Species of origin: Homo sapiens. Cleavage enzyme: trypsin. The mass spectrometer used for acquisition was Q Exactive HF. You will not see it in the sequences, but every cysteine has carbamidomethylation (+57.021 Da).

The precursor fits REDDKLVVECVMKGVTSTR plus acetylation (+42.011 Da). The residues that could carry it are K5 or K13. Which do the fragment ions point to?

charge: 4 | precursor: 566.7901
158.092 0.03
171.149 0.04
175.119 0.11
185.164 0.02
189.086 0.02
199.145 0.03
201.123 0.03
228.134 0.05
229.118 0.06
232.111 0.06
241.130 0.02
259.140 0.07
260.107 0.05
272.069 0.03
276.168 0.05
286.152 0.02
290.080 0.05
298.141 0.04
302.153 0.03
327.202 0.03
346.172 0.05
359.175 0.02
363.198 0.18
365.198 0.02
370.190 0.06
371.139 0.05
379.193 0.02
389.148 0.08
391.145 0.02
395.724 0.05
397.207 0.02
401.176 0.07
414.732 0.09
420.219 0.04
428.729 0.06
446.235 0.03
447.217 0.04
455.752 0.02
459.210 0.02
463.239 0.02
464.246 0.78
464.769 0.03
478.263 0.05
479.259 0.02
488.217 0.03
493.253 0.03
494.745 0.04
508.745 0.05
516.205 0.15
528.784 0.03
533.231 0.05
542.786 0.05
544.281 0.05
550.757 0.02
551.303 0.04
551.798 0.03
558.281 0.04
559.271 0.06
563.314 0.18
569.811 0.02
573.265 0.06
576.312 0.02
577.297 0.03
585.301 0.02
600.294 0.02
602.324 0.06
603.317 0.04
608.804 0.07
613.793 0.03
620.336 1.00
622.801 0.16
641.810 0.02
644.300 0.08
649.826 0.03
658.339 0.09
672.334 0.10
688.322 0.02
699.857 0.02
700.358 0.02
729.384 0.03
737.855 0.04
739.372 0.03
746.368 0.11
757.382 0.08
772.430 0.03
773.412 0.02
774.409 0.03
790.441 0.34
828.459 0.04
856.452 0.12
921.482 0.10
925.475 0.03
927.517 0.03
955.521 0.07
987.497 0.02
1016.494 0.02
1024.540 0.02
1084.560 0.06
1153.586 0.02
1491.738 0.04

A modification at K13 accounts for b10++ at 622.801, y7+ at 790.441 and b7+ at 856.452, whereas one at K5 does not. REDDKLVVECVMK[+42.0106]GVTSTR, modified at K13.

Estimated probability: 99%
Fragment annotation: y1-NH3+ = 158.092; int. VV-CO = 171.149; y1+ = 175.119; int. TS = 189.086; int. VV = 199.145; int. VT = 201.123; int. K[+42.0106]G = 228.134; int. VE = 229.118; int. CV-CO = 232.111; y2-NH3+ = 259.140; int. CV = 260.107; int. EC-H2O = 272.069; y2+ = 276.168; b2+ = 286.152; int. EC = 290.080; int. MK[+42.0106] = 302.153; int. K[+42.0106]GV = 327.202; y3-NH3+ = 346.172; int. MK[+42.0106]G = 359.175; y3+ = 363.198; b6-H2O++ = 370.190; int. VEC-H2O = 371.139; b6++ = 379.193; int. VEC = 389.148; int. CVM = 391.145; y7++ = 395.724; b3+ = 401.176; b7-NH3++ = 420.219; b7++ = 428.729; y4-H2O+ = 446.235; y4-NH3+ = 447.217; y4+ = 464.246; b8++ = 478.263; int. VVEC = 488.217; b4+ = 516.205; b9++ = 542.786; y5+ = 563.314; y6-H2O+ = 602.324; b10-H2O++ = 613.793; y6+ = 620.336; b10++ = 622.801; b5+ = 644.300; b11++ = 672.334; a6+ = 729.384; b12++ = 737.855; b6-H2O+ = 739.372; b6+ = 757.382; y7-H2O+ = 772.430; y7-NH3+ = 773.412; y7+ = 790.441; a7+ = 828.459; b7+ = 856.452; y8+ = 921.482; b8+ = 955.521; b9+ = 1084.560